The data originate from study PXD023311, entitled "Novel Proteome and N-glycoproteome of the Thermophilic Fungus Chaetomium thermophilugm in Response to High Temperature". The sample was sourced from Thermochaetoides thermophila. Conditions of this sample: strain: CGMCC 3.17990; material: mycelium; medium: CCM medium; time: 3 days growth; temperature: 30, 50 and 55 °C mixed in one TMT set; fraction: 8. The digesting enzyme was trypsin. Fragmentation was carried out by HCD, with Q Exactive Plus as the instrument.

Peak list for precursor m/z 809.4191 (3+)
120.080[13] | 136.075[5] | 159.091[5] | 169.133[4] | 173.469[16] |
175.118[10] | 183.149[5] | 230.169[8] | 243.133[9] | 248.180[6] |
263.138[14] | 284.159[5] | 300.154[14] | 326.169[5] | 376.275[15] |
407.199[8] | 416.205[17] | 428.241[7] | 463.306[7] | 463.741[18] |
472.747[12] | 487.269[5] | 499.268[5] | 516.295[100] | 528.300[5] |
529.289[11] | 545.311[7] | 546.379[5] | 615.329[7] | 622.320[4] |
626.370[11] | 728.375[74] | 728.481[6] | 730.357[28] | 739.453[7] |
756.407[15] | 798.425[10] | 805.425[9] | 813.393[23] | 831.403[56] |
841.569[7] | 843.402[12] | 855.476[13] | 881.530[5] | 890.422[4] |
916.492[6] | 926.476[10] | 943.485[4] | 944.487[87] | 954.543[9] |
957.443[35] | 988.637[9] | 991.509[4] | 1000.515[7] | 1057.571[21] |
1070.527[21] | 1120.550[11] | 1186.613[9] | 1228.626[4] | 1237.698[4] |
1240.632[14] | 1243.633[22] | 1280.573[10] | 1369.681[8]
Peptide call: (tmt)-QEGADTLIEGLLNDPDPMLR
Probability: 99%
Mods: a TMT 6/10/11-plex tag on the N-terminus
Chemical formula: C101[13C]4H173N26[15N]O36S
Calculated mass: 2425.2362 Da
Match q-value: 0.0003
Protein match: 26S proteasome regulatory subunit RPN2 (CTHT_0018170, G0S2R3)
Residues the ladder does not order: Q1-E2, G3-A4, P15-D16, P17-L19
Annotation: y_1 = 175.118, y_4 = 516.295, y_6 = 728.375, y_7 = 843.402, y_8 = 957.443, y_9 = 1070.527, y_11 = 1240.632, y_12 = 1369.681, y_14^2 = 798.425, b_2 = 487.269, b_4 = 615.329, b_5 = 730.357, b_6 = 831.403, b_7 = 944.487, b_8 = 1057.571, b_9 = 1186.613, b_10 = 1243.633, y_4-NH3 = 499.268, b_6-H2O = 813.393, b_7-H2O = 926.476, a_7 = 916.492, IE internal = 243.133, IEG internal = 300.154, tag ion = 230.169